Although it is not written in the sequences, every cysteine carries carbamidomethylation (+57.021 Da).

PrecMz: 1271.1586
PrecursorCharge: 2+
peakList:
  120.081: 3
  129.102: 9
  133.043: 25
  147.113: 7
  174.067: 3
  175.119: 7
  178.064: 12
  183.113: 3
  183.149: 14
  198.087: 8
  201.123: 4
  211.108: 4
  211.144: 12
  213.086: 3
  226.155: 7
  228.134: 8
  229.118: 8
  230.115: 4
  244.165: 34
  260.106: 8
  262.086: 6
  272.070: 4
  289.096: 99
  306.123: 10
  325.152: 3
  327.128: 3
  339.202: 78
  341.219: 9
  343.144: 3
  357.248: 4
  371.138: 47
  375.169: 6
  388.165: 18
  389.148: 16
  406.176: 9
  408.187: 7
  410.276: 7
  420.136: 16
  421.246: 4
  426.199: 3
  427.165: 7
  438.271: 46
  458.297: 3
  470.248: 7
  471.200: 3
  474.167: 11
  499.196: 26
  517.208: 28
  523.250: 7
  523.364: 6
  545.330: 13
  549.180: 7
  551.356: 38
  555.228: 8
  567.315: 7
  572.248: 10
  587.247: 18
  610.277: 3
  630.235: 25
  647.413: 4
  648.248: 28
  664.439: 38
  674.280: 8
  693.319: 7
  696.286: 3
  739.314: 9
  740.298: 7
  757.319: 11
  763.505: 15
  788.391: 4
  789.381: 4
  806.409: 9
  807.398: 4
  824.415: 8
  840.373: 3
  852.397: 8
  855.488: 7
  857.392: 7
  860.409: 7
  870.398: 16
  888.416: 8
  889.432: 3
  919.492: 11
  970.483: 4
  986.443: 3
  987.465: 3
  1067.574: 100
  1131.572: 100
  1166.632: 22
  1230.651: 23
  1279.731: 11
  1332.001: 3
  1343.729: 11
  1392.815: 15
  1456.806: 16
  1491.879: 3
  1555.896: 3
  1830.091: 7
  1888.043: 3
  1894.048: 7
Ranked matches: {"EVCQMPLQVLLVPDNM[Oxidation]LSTLPK": "confident, 99%"}
Chemical formula: C111H189N27O34S3 | Calculated mass: 2540.3052 Da | Mass error: -1.0 ppm | Backbone bonds with an ion: 14 of 21 | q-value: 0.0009 | Species: Spodoptera frugiperda | Order not fixed by the main ion series: E1-V2, P6-Q8, L11-V12, P13-D14, N15-L17
Annotated peaks: y(1) (147.113) | y(2) (244.165) | y(3) (357.248) | y(4) (458.297) | y(5) (545.330) | y(8) (919.492) | y(10) (1131.572) | y(12) (1343.729) | y(13) (1456.806) | b(2) (229.118) | b(3) (389.148) | b(4) (517.208) | b(5) (648.248) | b(8) (986.443) | y(1)-H2O (129.102) | y(2)-H2O (226.155) | y(8)-CH4SO (855.488) | y(10)-CH4SO (1067.574) | y(12)-CH4SO (1279.731) | y(13)-CH4SO (1392.815) | y(14)-CH4SO (1491.879) | b(2)-H2O (211.108) | b(3)-H2O (371.138) | b(4)-H2O (499.196) | b(5)-H2O (630.235) | b(7)-H2O (840.373) | a(2) (201.123) | internal-PDN (327.128) | internal-PLQ (339.202) | internal-LQV (341.219) | internal-NM[Oxidation]L (375.169) | internal-VCQ (388.165) | internal-CQM (420.136) | internal-VPDN (426.199) | internal-PLQV (438.271) | internal-PDNM[Oxidation] (474.167) | internal-PLQVL (551.356) | internal-PDNM[Oxidation]L (587.247) | internal-PLQVLL (664.439) | internal-PDNM[Oxidation]LS (674.280) | imm(C(cam)) (133.043)

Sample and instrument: The study's record names Spodoptera frugiperda and Trichoplusia ni. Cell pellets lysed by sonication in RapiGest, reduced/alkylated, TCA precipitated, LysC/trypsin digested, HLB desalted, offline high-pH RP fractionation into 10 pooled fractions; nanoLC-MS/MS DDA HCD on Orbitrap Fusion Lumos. Sample details: strain: Sf21; material: cells; extract: tryptic peptides, high pH reversed-phase prefractionated; method: MaxQuant Andromeda peak list, HCD FTMS. Enzyme: trypsin. Note that fragments of known charge are reported as if singly charged.